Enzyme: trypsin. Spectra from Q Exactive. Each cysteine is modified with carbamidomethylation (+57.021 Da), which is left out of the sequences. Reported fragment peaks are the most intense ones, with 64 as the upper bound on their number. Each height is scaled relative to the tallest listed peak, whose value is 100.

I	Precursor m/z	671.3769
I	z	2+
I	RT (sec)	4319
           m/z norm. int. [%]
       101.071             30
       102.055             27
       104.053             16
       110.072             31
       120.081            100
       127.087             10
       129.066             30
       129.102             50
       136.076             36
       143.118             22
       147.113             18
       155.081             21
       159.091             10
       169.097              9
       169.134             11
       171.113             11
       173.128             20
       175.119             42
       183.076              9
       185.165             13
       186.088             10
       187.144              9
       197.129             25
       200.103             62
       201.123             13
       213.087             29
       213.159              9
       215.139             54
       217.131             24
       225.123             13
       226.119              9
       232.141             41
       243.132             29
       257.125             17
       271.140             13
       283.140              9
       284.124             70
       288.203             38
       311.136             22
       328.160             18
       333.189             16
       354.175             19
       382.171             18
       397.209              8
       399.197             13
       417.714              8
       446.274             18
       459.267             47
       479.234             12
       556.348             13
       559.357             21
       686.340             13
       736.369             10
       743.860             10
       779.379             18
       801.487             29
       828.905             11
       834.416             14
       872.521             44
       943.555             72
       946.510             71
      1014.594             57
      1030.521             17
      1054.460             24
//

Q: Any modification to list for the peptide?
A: No, there is none to report.

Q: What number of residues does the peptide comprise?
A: The peptide has 14 residues.

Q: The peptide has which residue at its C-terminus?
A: R (arginine).

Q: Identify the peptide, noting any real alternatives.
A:
  AGAQAAAELLLTGR [99%]

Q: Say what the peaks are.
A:
101.071  a2
102.055  Imm-E
129.066  b2
175.119  y1
200.103  b3
232.141  y2
257.125  int GAQ
271.140  int AQA
311.136  b4-NH3
328.160  b4
333.189  y3
382.171  b5-NH3
399.197  b5
446.274  y4
559.357  y5
801.487  y7
872.521  y8
943.555  y9
1014.594  y10
Looks chimeric with: HGAVNLGQGFPDFDGPAAIK (3+, m/z 671.01): y1 147.113, b5 479.234, y6 556.348, b9 834.416, y10 1030.521